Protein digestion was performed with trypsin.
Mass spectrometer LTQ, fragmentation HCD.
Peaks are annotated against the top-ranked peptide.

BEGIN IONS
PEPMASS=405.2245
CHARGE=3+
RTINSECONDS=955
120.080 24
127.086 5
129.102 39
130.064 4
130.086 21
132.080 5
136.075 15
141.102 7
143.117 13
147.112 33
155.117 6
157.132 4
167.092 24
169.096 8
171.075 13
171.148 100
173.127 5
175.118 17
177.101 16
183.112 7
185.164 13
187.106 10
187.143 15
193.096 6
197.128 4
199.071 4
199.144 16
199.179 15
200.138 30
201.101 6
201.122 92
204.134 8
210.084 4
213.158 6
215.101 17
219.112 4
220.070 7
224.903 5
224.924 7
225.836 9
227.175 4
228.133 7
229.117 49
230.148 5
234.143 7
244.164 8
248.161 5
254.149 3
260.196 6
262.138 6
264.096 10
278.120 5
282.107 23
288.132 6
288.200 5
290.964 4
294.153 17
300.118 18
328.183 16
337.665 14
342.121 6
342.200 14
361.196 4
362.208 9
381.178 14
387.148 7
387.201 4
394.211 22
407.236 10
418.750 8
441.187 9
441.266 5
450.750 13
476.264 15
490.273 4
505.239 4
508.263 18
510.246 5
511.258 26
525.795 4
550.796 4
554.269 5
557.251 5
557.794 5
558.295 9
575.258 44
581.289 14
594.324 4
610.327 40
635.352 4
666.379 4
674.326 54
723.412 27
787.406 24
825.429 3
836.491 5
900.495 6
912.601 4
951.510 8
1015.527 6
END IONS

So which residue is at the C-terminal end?
Lysine (K)

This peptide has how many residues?
It contains 10 residues.

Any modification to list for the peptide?
Yes, it is modified: carbamidomethylation on H7 and oxidation on M8.

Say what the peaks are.
147.112 y1; 234.143 y2; 381.178 y3; 575.258 y4; 288.132 y4^2; 674.326 y5; 337.665 y5^2; 787.406 y6; 394.211 y6^2; 900.495 y7; 450.750 y7^2; 1015.527 y8; 508.263 y8^2; 557.794 y9^2; 199.144 b2; 129.102 y1-H2O; 130.086 y1-NH3; 511.258 y4-CH4SO; 557.251 y4-H2O; 610.327 y5-CH4SO; 723.412 y6-CH4SO; 362.208 y6-CH4SO^2; 836.491 y7-CH4SO; 418.750 y7-CH4SO^2; 476.264 y8-CH4SO^2; 525.795 y9-CH4SO^2; 171.148 a2; 328.183 internal VDL; 342.200 internal DLI; 407.236 internal IVH(cam); 441.187 internal VH(cam)M(ox); 441.266 internal VDLI; 554.269 internal IVH(cam)M(ox)

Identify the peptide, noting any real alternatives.
VVDLIVH(cam)M(ox)SK - 0.90

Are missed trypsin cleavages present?
No, none.

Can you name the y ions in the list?
y1, y2, y3, y4, y5, y6, y7, y8 and y9.

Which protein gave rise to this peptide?
Glyceraldehyde-3-phosphate dehydrogenase GAPC2, cytosolic (GAPC2, Q9FX54), residues 328 to 337 (other genes whose proteins hold it: 7).

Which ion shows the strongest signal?
m/z 171.148 corresponds to a2, i.e. the first 2 residues (VV), charge 1+, minus CO.